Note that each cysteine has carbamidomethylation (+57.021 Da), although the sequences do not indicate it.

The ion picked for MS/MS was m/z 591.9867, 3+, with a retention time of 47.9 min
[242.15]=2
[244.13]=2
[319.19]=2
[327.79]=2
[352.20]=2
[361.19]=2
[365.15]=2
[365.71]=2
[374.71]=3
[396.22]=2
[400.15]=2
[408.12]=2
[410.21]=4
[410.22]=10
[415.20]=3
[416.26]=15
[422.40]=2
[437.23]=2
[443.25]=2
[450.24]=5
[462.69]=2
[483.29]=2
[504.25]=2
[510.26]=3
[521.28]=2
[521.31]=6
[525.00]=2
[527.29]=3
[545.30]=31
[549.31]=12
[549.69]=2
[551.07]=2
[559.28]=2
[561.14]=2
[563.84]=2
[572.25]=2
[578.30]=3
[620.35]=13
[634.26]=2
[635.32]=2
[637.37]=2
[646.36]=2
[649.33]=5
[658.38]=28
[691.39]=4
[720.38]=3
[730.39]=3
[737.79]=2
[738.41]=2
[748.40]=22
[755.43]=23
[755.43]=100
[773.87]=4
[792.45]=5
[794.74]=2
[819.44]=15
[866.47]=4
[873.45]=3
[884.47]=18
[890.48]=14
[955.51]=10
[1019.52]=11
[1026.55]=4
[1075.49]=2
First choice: LQHAVAQAAEPLEGALR (confidence 0.99)
PTMs: none
Elemental formula: C77H128N24O24
Precursor error: -8.5 ppm
Bonds covered: 11 of 16
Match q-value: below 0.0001
Protein match: Cysteine--tRNA ligase, cytoplasmic (CARS1, A0AAF6DLF4)
Location: 239-255
Precursor neutral mass: 1772.938 Da
Order not shown by the fragments: L1-Q2, H3-A4, G14-R17
Annotated peaks:
242.15	b2
361.19	b3-H2O
374.71	b7 2+
410.22	b8 2+
416.26	y4
437.23	b9-NH3 2+
450.24	b4
510.26	b10 2+
527.29	y5-H2O
545.30	y5
549.31	b5
620.35	b6
658.38	y6
730.39	b7-H2O
738.41	y7-NH3
748.40	b7
755.43	y7
819.44	b8
866.47	y8-H2O
873.45	b9-NH3
884.47	y8
890.48	b9
955.51	y9
1019.52	b10
1026.55	y10

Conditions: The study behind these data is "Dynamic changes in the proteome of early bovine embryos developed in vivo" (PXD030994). The biological source of the sample is Bos taurus. Sample conditions: strain: Holstein (donor dams); material: pooled embryos; setting: developed in vivo; time: blastocyst. Peptides were produced with trypsin as the protease. The instrument was timsTOF Pro.